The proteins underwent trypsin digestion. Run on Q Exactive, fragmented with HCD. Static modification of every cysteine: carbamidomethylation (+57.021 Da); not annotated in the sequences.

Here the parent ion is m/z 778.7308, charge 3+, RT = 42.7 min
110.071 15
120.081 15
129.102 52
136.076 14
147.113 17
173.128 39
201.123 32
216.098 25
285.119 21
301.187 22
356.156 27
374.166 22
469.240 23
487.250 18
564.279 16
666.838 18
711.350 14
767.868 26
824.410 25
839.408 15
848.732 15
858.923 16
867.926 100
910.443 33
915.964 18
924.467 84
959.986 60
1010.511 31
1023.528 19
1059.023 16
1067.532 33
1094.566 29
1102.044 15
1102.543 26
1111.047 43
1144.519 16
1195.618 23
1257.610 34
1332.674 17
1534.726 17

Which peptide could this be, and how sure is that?
ISNTAISISDHTALAQFCKEK
ID confidence: high

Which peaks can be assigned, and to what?
110.07 -> Imm-H; 120.08 -> Imm-F; 129.10 -> y1-18; 147.11 -> y1; 173.13 -> a2; 201.12 -> b2; 216.10 -> internal-NT; 374.17 -> internal-SNTA; 469.24 -> b5-18; 487.25 -> b5; 564.28 -> y4; 666.84 -> y11(2+); 711.35 -> y5; 767.87 -> y13(2+); 824.41 -> y14(2+); 839.41 -> y6; 858.92 -> y15-18(2+); 867.93 -> y15(2+); 910.44 -> y7; 915.96 -> y16-17(2+); 924.47 -> y16(2+); 959.99 -> y17(2+); 1010.51 -> y18(2+); 1023.53 -> y8; 1059.02 -> y19-17(2+); 1067.53 -> y19(2+); 1094.57 -> y9; 1102.04 -> y20-18(2+); 1102.54 -> y20-17(2+); 1111.05 -> y20(2+); 1195.62 -> y10; 1332.67 -> y11; 1534.73 -> y13

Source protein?
Trifunctional purine biosynthetic protein adenosine-3 (GART, P22102), residues 45 to 65.

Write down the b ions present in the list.
b2 and b5.

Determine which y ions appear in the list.
y1, y4, y5, y6, y7, y8, y9, y10, y11, y13, y14, y15, y16, y17, y18, y19 and y20.

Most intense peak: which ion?
At m/z 867.926 the ion is y15(2+), which denotes the last 15 residues (SISDHTALAQFCKEK), charge 2+.